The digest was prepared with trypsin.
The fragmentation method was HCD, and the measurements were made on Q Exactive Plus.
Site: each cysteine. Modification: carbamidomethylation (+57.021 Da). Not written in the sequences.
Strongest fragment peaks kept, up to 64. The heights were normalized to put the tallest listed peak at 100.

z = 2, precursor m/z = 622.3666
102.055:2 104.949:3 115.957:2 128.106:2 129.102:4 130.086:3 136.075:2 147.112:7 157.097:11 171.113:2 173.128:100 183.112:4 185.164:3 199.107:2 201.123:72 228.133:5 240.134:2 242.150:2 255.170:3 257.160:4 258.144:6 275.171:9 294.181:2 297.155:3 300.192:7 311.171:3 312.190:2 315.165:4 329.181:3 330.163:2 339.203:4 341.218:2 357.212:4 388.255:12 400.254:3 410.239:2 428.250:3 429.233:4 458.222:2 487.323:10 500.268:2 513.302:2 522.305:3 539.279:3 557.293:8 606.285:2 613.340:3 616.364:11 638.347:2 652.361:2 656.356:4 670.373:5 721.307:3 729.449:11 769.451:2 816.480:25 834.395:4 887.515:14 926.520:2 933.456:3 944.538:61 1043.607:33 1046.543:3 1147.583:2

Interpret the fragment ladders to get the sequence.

Precursor (2+) at m/z 622.3666: neutral mass 1242.719 Da.

y series, reading in from the C-terminus, initial value water plus a proton (19.018):
y1 147.112: +128.094 = K
y2 275.171: +128.059 = Q
y3 388.255: +113.084 = L/I
y4 487.323: +99.068 = V
y5 616.364: +129.041 = E
y6 729.449: +113.085 = L/I
y7 816.480: +87.031 = S
y8 887.515: +71.035 = A
y9 944.538: +57.023 = G
y10 1043.607: +99.069 = V
Beyond the last y ion, up to the whole peptide (MH+): 200.12 = possibly L/I + S, or T + V (order not shown)

b ladder, read from the N-terminal end, beginning with a proton (1.007):
b2 201.123: +200.116 = possibly L/I + S, or T + V (order not shown)
b3 300.192: +99.069 = V
b4 357.212: +57.020 = G
b5 428.250: +71.038 = A

That gives (200.116 Da)VGASLEVLQK; these steps do not settle the rest. Any L could be I.

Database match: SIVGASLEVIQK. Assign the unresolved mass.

The gap of 200.116 is SI, calculated 200.116.
Peptide mass: 1242.718 Da (calculated).

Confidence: confident
Peaks accounted for:
| m/z | ion |
|---|---|
| 173.128 | a(2) |
| 201.123 | b(2) |
| 944.538 | y(9) |
| 1043.607 | y(10) |
| 816.480 | y(7) |
| 887.515 | y(8) |
| 388.255 | y(3) |
| 616.364 | y(5) |
| 729.449 | y(6) |
| 157.097 | int VG |
| 487.323 | y(4) |
| 275.171 | y(2) |
| 147.112 | y(1) |
| 300.192 | b(3) |
| 258.144 | y(2)-NH3 |
| 228.133 | int VGA |
| 129.102 | y(1)-H2O |
| 257.160 | y(2)-H2O |
| 339.203 | b(4)-H2O |
| 429.233 | int SLEV |
| 183.112 | b(2)-H2O |
| 357.212 | b(4) |
| 315.165 | int VGAS |
| 400.254 | a(5) |
| 522.305 | y(10)²⁺ |
| 329.181 | int GASL |
| 130.086 | y(1)-NH3 |
| 428.250 | b(5) |
| 242.150 | int IQ |
| 410.239 | b(5)-H2O |
| 926.520 | y(9)-H2O |
| 513.302 | y(10)-H2O²⁺ |
| 341.218 | int VIQ |
| 102.055 | immonium E |
| 330.163 | int SLE |